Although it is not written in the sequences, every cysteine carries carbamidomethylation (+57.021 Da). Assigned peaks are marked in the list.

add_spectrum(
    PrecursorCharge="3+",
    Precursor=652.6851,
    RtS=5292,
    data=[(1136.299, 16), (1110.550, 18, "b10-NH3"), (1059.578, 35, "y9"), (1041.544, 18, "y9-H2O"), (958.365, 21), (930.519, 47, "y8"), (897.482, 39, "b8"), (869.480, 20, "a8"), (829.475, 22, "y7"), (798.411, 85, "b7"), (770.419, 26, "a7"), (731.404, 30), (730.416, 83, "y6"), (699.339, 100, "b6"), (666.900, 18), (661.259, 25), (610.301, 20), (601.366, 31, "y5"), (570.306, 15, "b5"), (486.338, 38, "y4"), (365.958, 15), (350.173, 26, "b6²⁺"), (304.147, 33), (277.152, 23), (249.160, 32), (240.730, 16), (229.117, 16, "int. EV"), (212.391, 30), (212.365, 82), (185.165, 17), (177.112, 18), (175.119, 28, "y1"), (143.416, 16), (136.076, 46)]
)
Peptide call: RGEK(+42.01)GEVVETVEDVIVR
Conf.: 0.98
Modifications: acetylation on K4
Molecular formula: C83H142N24O30
Monoisotopic mass: 1955.0324 Da
Error: +0.6 ppm
Bonds covered: 10 of 16
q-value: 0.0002
Protein match: Bromodomain-containing protein 8 (Brd8, Q8R3B7)
Species: Mus musculus
Precursor neutral mass: 1955.033 Da
Order taken from the database: R1-G5, V14-V16

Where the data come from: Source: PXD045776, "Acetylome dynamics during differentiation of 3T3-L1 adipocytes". Sample from Mus musculus. Experimental condition: strain: 3T3-L1; material: differentiating adipocyte cells; extract: acetyl-lysine peptide immunoaffinity enrichment. Protease: trypsin. Data were collected on Q Exactive HF.